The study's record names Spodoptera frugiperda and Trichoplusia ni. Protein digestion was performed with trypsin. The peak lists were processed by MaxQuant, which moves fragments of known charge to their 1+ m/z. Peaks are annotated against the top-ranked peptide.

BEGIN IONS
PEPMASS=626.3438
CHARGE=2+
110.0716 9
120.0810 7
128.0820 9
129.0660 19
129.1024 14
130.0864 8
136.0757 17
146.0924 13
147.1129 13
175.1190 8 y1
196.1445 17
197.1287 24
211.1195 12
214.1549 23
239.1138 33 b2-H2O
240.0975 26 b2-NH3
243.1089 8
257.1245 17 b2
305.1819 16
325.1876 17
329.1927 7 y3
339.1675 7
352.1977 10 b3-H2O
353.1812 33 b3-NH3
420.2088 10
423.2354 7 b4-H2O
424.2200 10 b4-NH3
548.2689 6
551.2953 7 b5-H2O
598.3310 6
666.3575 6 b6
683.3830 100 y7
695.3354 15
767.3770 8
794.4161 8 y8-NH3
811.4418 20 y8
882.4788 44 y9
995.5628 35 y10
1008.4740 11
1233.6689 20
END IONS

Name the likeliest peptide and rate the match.
QQIAQPGTVGPR (0.99)

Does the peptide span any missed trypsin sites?
The peptide contains none.

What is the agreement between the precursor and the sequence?
We calculate m/z 626.3438, so the error is -0.1 ppm.

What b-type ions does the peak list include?
b2 and b6.

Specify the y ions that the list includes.
y1, y3, y7, y8, y9 and y10.